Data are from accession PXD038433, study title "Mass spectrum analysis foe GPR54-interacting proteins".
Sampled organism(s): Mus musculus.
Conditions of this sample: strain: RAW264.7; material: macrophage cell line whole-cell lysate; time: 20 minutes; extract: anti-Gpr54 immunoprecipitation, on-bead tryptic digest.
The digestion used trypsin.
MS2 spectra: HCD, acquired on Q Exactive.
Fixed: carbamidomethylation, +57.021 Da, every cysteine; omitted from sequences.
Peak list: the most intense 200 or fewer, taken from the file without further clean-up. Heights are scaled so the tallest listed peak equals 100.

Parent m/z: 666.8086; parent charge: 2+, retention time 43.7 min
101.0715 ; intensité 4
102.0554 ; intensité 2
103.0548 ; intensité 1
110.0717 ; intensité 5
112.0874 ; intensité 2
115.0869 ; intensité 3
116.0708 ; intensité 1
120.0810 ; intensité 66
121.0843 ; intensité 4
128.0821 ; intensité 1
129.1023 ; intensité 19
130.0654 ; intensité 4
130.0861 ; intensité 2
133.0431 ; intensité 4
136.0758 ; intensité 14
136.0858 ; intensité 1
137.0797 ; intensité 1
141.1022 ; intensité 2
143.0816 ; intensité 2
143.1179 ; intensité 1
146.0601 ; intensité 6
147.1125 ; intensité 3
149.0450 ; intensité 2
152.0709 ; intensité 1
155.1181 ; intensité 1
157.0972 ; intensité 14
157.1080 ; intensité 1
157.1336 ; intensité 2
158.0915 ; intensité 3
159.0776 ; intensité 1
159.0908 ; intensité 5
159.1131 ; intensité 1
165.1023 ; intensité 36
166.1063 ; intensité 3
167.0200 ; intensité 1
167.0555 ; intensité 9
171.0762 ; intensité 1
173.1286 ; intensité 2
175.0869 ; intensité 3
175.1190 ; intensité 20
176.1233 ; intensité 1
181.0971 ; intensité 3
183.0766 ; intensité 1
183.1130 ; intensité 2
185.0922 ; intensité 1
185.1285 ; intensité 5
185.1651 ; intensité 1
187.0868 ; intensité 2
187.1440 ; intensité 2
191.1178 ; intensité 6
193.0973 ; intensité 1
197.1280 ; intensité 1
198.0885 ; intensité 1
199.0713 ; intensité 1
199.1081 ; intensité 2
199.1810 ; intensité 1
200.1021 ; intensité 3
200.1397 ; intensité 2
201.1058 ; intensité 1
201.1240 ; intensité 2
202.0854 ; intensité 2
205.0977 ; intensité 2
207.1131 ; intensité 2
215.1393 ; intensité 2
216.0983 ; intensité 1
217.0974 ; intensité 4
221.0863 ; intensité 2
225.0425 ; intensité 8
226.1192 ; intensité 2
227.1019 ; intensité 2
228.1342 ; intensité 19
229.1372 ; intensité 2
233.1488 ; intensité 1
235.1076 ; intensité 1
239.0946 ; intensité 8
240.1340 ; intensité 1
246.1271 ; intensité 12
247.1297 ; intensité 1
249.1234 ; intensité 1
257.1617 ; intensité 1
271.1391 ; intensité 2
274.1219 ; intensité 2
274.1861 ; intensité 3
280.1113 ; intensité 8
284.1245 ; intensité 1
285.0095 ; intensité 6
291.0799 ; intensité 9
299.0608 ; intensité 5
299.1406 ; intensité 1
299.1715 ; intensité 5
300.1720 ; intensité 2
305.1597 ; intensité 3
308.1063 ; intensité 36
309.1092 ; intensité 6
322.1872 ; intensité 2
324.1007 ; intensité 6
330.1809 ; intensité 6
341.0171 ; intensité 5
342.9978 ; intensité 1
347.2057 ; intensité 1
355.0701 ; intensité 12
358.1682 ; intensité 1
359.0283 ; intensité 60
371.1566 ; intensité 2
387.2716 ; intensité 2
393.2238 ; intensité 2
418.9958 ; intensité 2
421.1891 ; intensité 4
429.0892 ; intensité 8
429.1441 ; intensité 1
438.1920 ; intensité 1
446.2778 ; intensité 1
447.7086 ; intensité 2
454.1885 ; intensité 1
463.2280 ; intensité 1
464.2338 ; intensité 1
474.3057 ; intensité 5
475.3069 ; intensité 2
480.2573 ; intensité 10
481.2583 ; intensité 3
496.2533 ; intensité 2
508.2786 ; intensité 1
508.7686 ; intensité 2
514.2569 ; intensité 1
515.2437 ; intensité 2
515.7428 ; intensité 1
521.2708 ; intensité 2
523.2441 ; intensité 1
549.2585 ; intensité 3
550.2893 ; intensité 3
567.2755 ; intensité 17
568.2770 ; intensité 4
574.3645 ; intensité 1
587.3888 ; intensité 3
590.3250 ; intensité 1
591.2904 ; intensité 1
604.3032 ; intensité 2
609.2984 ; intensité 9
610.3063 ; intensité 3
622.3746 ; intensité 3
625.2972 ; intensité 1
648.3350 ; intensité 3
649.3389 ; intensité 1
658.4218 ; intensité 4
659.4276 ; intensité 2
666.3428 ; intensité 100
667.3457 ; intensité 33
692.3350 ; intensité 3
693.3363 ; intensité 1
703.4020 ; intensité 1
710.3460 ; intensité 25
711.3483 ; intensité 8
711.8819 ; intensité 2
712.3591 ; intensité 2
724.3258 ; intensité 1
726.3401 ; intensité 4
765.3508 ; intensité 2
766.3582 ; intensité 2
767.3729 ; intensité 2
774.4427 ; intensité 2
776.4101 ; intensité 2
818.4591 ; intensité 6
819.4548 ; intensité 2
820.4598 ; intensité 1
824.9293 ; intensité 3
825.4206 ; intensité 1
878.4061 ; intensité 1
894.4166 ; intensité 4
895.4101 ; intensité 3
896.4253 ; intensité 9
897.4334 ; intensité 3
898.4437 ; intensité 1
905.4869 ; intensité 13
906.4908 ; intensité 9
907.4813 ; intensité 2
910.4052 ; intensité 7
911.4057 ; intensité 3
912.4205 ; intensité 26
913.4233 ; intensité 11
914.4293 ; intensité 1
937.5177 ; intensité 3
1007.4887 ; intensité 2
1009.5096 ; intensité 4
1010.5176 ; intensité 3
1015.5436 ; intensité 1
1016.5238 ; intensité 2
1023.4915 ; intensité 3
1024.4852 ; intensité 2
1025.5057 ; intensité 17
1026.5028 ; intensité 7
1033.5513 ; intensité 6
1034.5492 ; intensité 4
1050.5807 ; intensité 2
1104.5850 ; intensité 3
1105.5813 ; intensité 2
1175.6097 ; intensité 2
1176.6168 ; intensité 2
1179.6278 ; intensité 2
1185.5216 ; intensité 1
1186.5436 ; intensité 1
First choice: FCIW(+15.99)TESAFR
Reliability: 75%
Fragment annotation: 175.1190 = y1; 322.1872 = y2; 393.2238 = y3; 480.2573 = y4; 609.2984 = y5; 710.3460 = y6; 912.4205 = y7; 1025.5057 = y8; 308.1063 = b2; 421.1891 = b3; 157.1080 = y1-18; 158.0915 = y1-17; 305.1597 = y2-17; 463.2280 = y4-17; 591.2904 = y5-18; 692.3350 = y6-18; 894.4166 = y7-18; 447.7086 = y7-18^2+; 1007.4887 = y8-18; 280.1113 = a2; 102.0554 = Imm-E; 112.0874 = Imm-R-17; 120.0810 = Imm-F; 133.0431 = Imm-C(cam); 159.0908 = Imm-W; 121.0843 = Imm-F 13C; 176.1233 = y1 13C; 309.1092 = b2 13C; 464.2338 = y4-17 13C; 481.2583 = y4 13C; 610.3063 = y5 13C; 693.3363 = y6-18 13C; 711.3483 = y6 13C; 913.4233 = y7 13C; 914.4293 = y7 13C2; 1026.5028 = y8 13C